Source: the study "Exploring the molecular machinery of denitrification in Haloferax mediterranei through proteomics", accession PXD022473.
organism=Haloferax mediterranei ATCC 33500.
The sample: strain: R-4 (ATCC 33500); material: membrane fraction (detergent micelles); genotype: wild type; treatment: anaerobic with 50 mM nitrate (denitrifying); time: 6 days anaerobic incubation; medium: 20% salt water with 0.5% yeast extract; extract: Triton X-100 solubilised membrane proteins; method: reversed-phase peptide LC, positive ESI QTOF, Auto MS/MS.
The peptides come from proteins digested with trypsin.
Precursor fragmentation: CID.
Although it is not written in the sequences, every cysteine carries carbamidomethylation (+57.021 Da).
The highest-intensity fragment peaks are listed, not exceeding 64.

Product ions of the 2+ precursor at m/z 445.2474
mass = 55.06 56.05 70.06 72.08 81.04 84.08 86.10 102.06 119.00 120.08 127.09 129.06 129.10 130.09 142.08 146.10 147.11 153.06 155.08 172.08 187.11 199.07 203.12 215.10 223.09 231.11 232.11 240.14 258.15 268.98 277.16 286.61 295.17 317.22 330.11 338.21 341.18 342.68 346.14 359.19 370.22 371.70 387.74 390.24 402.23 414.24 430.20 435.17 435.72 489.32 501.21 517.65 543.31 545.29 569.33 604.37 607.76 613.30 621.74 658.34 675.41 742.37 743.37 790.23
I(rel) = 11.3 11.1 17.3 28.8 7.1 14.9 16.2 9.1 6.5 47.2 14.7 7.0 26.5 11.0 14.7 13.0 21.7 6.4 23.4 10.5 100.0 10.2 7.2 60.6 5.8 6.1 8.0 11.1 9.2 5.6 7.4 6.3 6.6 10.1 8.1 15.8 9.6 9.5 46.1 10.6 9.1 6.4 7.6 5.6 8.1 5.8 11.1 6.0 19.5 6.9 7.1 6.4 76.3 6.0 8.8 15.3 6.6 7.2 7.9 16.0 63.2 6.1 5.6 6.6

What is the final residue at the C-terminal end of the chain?
Lysine (K).

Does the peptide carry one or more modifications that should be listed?
Nope.

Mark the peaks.
147.11 [y1], 317.22 [y3], 604.37 [y6], 675.41 [y7], 338.21 [y7^2], 387.74 [y8^2], 215.10 [b2], 129.10 [y1-H2O], 130.09 [y1-NH3], 187.11 [a2], 258.15 [a3], 72.08 [imm(V)], 84.08 [imm(K-NH3)], 86.10 [imm(L/I)]

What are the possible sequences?
DVASTVLGK 0.90

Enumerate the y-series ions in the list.
y1, y3, y6, y7 and y8.

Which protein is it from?
Nucleotide pyrophosphatase (HFX_1590, I3R4Y6), residues 279 to 287.

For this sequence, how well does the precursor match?
The expected m/z is 445.2531, making the error -12.8 ppm.